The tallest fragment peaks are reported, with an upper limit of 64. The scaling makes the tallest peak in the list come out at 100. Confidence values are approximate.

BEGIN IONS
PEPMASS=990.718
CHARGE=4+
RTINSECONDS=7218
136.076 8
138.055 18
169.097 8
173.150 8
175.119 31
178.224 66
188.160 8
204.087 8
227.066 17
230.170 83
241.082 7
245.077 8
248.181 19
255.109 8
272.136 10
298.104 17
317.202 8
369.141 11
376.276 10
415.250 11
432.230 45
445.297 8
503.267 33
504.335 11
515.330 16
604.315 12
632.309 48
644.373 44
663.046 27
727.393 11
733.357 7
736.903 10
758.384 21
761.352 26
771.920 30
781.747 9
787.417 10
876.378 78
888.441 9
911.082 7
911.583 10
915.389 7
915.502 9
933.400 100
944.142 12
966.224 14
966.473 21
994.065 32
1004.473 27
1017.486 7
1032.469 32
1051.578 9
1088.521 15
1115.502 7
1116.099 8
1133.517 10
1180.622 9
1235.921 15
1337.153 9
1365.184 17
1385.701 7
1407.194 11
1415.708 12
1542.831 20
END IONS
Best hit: (tmt)-SDAEEDGVTGS(ph)QDEEDSK(tmt)PK(tmt)AEEDEILNR
P(correct): 0.98
Close rivals: nothing close
Mods: a TMT 6/10/11-plex tag on the N-terminus, phosphorylation on S11, a TMT 6/10/11-plex tag on K18 and a TMT 6/10/11-plex tag on K20 | Monoisotopic mass: 3958.8413 Da | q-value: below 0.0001
Explained peaks:
ion	m/z
y(1)+	175.12
internal ED-H2O	227.07
intact tag	230.17
internal ED	245.08
y(2)-NH3+	272.14
b(1)+	317.20
b(2)+	432.23
internal SK(tmt)	445.30
b(3)+	503.27
y(4)+	515.33
a(4)+	604.32
b(4)+	632.31
y(5)+	644.37
y(13)+++	663.05
a(5)+	733.36
b(5)+	761.35
y(11)++	771.92
y(16)+++	787.42
b(6)+	876.38
y(7)+	888.44
b(7)-H2O+	915.39
b(7)+	933.40
p-H3PO4++++	966.22
p-H3PO4++++ 13C	966.47
y(13)++	994.07
a(8)+	1004.47
y(8)+	1017.49
b(8)+	1032.47
y(14)++	1051.58
y(9)+	1088.52
b(9)-H2O+	1115.50
y(15)++	1116.10
b(9)+	1133.52
y(16)++	1180.62
y(20)-H3PO4++	1365.18
y(21)-H3PO4++	1415.71
y(11)+	1542.83

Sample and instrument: The sample originates from Mus musculus. Phosphoproteomic comparison of IRE1 knockout mouse embryonic fibroblasts with knockout cells re-expressing HA-tagged IRE1, grown in 25 mM glucose medium. Biological replicates of both genotypes were TMT-labelled, pooled and analysed in a single multiplexed run after phosphopeptide enrichment. Conditions of this sample: strain: mouse embryonic fibroblasts; material: cells; medium: 25 mM glucose medium; extract: Fe-NTA phosphopeptide enrichment; mixed genotypes: IRE1 knockout and IRE1 knockout with IRE1-HA re-expression. Protease for the digest: trypsin. Acquired on Orbitrap Fusion Lumos with HCD.